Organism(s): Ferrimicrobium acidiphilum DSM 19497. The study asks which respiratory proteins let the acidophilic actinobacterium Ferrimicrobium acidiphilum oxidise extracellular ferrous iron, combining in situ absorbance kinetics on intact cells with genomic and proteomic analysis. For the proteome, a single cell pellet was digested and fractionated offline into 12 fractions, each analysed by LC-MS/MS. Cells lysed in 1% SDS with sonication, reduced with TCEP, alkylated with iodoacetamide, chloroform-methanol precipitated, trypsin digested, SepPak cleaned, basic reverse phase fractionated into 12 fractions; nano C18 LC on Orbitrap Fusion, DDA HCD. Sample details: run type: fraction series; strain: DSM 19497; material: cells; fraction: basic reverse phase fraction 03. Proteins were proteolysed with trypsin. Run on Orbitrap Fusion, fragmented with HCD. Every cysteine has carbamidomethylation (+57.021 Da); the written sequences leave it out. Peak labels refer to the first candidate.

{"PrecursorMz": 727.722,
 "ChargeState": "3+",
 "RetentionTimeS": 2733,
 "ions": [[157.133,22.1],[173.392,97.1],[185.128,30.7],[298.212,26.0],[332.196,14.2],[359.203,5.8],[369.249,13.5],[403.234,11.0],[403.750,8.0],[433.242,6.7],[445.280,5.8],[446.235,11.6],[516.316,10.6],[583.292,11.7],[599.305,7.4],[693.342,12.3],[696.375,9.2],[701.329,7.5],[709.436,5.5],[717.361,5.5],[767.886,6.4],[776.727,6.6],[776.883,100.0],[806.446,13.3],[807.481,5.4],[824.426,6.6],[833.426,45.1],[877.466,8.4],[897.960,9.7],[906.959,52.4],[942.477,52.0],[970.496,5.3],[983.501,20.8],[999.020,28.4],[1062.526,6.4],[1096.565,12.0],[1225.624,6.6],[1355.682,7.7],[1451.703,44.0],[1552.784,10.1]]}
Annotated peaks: 359.20 (y3 +PSR), 446.24 (y4 +S), 583.29 (y5 +H), 696.38 (y6 +L), 1096.57 (y10), 1225.62 (y11 +E), 1451.70 (y13 +PE), 776.88 (y14(2+) +T), 833.43 (y15(2+) +L), 906.96 (y16(2+) +F), 942.48 (y17(2+) +A), 999.02 (y18(2+) +L), 185.13 (b2 +AI), 298.21 (b3 +L), 369.25 (b4 +A), 516.32 (b5 +F), 717.36 (y13-H2O(2+)), 824.43 (y15-H2O(2+)), 897.96 (y16-H2O(2+)), 157.13 (a2), 332.20 (int LAF), 433.24 (int AFLT), 445.28 (int ILAF)
Call: AILAFLTPEELSEALHSPSR
Estimated confidence: firm, 99%
Chemical formula: C98H157N25O31 | Theoretical neutral mass: 2180.1477 Da | Species: Ferrimicrobium acidiphilum | Neutral mass: 2180.144 Da | Order not shown by the fragments: A1-I2, P8-E9, L11-A14, P18-R20